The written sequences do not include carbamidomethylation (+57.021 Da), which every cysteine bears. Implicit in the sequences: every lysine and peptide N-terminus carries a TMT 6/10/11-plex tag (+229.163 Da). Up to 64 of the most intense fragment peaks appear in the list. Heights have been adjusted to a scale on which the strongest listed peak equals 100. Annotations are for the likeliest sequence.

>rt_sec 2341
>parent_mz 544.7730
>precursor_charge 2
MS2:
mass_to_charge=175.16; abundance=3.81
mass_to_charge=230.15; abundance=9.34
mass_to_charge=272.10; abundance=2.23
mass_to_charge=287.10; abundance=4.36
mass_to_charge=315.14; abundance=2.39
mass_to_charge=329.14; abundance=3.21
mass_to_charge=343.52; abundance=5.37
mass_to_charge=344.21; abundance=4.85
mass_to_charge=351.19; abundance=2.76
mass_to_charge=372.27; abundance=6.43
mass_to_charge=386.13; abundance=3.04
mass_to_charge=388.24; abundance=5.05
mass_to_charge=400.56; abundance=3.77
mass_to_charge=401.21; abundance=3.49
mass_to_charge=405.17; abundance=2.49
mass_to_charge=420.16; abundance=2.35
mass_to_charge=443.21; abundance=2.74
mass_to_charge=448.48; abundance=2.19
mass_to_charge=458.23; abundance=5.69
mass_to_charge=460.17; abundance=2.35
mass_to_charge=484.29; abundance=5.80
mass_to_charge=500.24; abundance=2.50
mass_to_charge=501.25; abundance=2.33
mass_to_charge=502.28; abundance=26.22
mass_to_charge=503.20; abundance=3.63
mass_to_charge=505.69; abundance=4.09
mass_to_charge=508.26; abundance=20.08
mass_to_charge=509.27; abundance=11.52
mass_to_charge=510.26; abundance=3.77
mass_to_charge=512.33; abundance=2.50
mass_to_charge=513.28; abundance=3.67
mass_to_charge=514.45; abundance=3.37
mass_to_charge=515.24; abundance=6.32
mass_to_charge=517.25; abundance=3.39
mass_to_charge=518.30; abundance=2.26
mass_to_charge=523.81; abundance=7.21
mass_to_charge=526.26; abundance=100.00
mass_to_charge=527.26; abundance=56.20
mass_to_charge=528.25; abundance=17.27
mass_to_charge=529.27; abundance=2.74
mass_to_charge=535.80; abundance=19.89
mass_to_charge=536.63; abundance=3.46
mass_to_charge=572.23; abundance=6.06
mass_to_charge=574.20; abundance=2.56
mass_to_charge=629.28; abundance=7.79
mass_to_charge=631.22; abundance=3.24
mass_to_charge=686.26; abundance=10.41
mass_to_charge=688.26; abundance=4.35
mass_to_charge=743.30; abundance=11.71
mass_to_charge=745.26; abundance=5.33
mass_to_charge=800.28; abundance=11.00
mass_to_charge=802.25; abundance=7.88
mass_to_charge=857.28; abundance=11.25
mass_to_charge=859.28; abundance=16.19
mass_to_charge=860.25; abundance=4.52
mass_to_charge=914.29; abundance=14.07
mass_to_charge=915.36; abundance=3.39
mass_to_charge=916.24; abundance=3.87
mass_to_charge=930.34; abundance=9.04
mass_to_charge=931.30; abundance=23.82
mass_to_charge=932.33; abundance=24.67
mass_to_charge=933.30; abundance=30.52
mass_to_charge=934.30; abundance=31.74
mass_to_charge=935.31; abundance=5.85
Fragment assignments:
y1+ +R 175.16
y6+ 460.17
y7+ +G 517.25
y8+ +G 574.20
y9+ +G 631.22
y10+ +G 688.26
y11+ +G 745.26
y12+ +G 802.25
b1+ +G 287.10
b2+ +G 344.21
b3+ +G 401.21
b4+ +G 458.23
b5+ +G 515.24
b6+ +G 572.23
b7+ +G 629.28
b8+ +G 686.26
b9+ +G 743.30
b10+ +G 800.28
b11+ +G 857.28
b12+ +G 914.29
y3-NH3+ 272.10
y4-NH3+ 329.14
y5-NH3+ 386.13
y6-NH3+ 443.21
y7-NH3+ 500.24
parent-H2O++ 535.80
b12+ M+1 915.36
Best candidate: GGGGGGGGGGGGR
Probability correct: 0.99
Mods: only the fixed ones | Molecular formula: C38[13C]4H70N17[15N]O16 | Calculated mass: 1087.5322 Da | Mass error: -0.7 ppm | Bond coverage: 12 of 12 | Neutral mass: 1087.531 Da | Residues whose order the peaks leave open: none

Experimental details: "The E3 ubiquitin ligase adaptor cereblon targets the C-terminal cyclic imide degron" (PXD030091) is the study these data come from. Species in the dataset: Homo sapiens and Bos taurus. Sample details: strain: MM.1S; material: cells. Enzymatic digestion was performed using trypsin. MS2 spectra: CID, acquired on Orbitrap Fusion Lumos. The fragment scans are low resolution (about ±0.5 m/z).